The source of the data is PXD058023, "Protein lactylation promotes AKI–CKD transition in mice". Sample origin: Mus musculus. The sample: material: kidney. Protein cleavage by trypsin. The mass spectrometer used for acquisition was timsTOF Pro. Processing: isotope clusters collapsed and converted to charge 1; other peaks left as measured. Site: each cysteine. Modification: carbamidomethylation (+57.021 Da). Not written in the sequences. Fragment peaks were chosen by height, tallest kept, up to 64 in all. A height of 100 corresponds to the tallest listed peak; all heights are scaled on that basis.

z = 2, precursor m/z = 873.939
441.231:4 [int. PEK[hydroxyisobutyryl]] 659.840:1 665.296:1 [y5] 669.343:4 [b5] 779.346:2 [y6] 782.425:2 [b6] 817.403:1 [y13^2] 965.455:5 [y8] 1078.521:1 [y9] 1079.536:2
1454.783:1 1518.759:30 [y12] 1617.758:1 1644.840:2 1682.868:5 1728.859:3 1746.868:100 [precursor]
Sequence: IDPEK[hydroxyisobutyryl]LSVNSHFM[Oxidation]K [40%]